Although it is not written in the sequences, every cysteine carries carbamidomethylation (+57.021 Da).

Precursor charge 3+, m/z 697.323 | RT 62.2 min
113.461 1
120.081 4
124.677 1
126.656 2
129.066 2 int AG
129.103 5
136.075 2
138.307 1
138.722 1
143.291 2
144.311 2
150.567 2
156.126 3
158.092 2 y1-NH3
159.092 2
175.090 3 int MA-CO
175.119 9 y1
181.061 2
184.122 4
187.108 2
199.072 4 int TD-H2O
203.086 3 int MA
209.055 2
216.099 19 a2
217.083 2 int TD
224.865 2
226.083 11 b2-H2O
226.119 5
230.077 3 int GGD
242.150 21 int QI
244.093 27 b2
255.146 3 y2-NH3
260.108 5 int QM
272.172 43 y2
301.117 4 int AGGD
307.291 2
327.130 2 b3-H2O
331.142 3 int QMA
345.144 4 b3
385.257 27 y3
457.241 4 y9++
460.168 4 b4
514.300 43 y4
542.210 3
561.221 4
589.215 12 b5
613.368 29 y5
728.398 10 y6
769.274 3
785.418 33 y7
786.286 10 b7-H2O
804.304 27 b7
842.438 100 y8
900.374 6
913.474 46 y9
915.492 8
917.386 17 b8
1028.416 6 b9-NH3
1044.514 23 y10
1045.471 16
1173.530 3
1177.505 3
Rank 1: NETDESQIQMAGGDVELPR via the M+1 peak (0.90)
Mods: none; Elemental formula: C84H137N25O35S; Share of listed intensity explained: 86%; Precursor neutral mass: 2088.947 Da (M+1 peak)

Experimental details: This sample is of Homo sapiens origin. Protease for the digest: trypsin. Frag. method: HCD.